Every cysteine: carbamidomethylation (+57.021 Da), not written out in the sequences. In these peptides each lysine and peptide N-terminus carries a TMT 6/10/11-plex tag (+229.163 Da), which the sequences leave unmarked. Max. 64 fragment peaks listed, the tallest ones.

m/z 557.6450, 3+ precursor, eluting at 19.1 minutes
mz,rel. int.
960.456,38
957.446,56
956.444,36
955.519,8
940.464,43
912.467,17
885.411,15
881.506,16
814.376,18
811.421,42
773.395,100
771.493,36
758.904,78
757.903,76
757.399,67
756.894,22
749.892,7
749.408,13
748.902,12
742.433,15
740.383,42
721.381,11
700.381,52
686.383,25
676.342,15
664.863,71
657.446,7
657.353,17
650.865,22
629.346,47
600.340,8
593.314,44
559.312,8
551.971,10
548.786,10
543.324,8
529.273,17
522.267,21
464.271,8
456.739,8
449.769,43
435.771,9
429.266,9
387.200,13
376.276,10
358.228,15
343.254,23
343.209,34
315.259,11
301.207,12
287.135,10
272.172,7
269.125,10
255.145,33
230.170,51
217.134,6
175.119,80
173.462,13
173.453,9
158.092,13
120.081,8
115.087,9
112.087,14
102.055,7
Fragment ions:
175.119: y1 +R
272.172: y2 +P
343.209: y3 +A
529.273: y5 +GE
676.342: y6 +F
773.395: y7 +P
387.200: y7++
657.353: y12++
358.228: b1 +Q
429.266: b2 +A
629.346: b4 +EA
742.433: b5 +L
449.769: b6++ +R
600.340: b9++ +PFG
664.863: b10++ +E
700.381: b11++ +A
748.902: b12++ +P
158.092: y1-NH3
255.145: y2-NH3
912.467: y8-NH3
456.739: y8-NH3++
881.506: b6-NH3
551.971: parent-NH3+++
102.055: immonium E
112.087: immonium R-NH3
120.081: immonium F
230.170: intact tag
749.408: b12++ isotope
ID: QAEALRPFGEAPR - 0.99
Mods: only the fixed ones | Calculated mass: 1669.9103 Da | Error: +1.7 ppm | Intensity explained: 46% | Cleavages seen: 11 of 12 | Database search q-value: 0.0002 | From protein: Glypican-1 (GPC1, P35052) | Residues: 195-207 | Species: Homo sapiens | Order taken from the database: E3-A4

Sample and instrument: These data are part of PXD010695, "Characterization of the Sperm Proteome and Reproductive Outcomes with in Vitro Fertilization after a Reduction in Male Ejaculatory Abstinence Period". The biological material was derived from Homo sapiens. Experimental condition: material: sperm from semen; clinical group: normal. Digestion of the proteins employed trypsin. Measured on Orbitrap Fusion (HCD).